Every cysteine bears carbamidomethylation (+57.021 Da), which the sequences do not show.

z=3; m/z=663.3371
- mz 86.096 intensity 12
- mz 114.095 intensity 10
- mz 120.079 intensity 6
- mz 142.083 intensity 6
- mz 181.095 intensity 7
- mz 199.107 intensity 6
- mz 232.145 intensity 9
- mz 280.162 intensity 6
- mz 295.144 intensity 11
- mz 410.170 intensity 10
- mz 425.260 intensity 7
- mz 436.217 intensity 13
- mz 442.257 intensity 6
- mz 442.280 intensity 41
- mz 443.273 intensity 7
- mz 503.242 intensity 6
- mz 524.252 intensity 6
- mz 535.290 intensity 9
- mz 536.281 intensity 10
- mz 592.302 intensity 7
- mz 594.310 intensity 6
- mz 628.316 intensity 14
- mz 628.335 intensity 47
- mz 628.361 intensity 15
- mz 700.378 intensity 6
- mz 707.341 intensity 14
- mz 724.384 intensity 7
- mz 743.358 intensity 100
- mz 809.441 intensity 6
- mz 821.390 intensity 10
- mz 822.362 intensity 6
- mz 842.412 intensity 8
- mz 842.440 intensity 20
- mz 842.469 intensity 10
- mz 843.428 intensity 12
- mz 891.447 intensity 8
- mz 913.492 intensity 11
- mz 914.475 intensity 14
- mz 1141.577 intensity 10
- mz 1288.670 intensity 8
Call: [Acetyl]-VNPTVFFDIAVDGEPLGR
Reliability: fairly high
Monoisotopic mass: 1987.0051 Da
Precursor error: -7.9 ppm
Matched intensity: 63%
Backbone bonds with an ion: 7 of 17
From protein: Peptidyl-prolyl cis-trans isomerase A (PPIA, P62937)
Order taken from the database: V1-F6, D8-I9, G13-E14, P15-R18
Labelled peaks:
* 743.358 = y7+
* 628.335 = y6+
* 442.280 = y4+
* 842.440 = y8+
* 707.341 = int(PTVFFD)
* 436.217 = b4-H2O+
* 86.096 = imm(L/I)
* 913.492 = y9+
* 295.144 = int(FF)
* 410.170 = int(FFD)
* 536.281 = b5-NH3+
* 1141.577 = y11+
* 535.290 = b5-H2O+
* 1288.670 = y12+
* 700.378 = b6+
* 199.107 = int(PT)
* 120.079 = imm(F)

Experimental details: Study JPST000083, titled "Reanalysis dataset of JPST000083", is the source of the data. Organism: Homo sapiens. Sample details: strain: 414C2 induced pluripotent stem cell line; material: cells. The sample was digested using trypsin. Tandem mass spectra were obtained on TripleTOF 5600.